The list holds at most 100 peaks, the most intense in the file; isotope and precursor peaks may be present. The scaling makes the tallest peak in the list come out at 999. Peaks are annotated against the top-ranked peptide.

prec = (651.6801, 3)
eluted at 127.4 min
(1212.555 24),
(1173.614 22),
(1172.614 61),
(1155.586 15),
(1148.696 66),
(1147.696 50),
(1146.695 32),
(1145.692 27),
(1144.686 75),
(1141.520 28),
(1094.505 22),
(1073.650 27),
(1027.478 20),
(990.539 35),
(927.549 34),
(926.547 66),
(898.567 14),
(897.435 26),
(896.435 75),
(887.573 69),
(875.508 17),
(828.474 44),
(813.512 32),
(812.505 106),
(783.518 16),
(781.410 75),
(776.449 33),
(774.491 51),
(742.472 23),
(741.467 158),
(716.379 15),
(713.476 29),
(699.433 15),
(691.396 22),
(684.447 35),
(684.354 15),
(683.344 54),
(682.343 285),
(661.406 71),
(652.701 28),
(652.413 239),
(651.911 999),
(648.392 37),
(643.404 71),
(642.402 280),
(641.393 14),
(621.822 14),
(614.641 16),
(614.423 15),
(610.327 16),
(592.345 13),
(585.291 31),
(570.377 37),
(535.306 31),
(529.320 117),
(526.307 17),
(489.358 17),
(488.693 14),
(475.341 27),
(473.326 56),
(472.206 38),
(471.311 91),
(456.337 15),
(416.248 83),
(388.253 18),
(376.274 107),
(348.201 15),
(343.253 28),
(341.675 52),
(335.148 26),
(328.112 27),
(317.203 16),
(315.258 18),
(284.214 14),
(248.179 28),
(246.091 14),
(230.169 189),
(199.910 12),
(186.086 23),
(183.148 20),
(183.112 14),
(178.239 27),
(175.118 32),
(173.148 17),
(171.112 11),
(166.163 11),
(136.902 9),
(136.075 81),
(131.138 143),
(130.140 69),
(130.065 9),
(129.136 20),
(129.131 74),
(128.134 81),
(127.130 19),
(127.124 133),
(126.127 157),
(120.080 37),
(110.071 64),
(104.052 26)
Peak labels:
M immonium	104.052
H immonium	110.071
reporter	126.127
reporter	127.124
reporter	127.130
reporter	128.134
reporter	129.131
reporter	129.136
reporter	130.140
reporter	131.138
int VA	171.112
y1	175.118
int AN	186.086
tag ion	230.169
int NM	246.091
a1	315.258
y2	335.148
y5(2+)	341.675
b1	343.253
int PLH	348.201
y3	472.206
b3	529.320
y4	585.291
b4	642.402
b4 13C	643.404
y5	682.343
y5 13C	683.344
y5 13C2	684.354
a5	713.476
b5	741.467
b5 13C	742.472
y6	781.410
b6	812.505
b6 13C	813.512
y7	896.435
y7 13C	897.435
b7	926.547
b7 13C	927.549
y8	1027.478
y9	1141.520
b9-NH3	1155.586
b9	1172.614
b9 13C	1173.614
y10	1212.555
Sequence: [+229.1629]-IGELVANMDVPLHC[+57.0215]R
Probability correct: 99%
Modified residues: a TMT 6/10/11-plex tag on the N-terminus and carbamidomethylation on C14
Formula: C81[13C]4H142N23[15N]O24S2
Calculated monoisotopic mass: 1952.0175 Da
Error: +0.5 ppm
Backbone bonds with an ion: 13 of 14
From protein: Phytanoyl-CoA dioxygenase domain-containing protein 1 (PHYHD1, A0ABI8AJ49)
Organism: Felis catus
Order taken from the database: G2-E3

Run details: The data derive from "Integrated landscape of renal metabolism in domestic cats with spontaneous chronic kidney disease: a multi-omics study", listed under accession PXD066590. This sample is of Felis catus origin. Sample details: material: kidney cortex. The digest was prepared with trypsin. Mass spectrometer used: Orbitrap Fusion Lumos.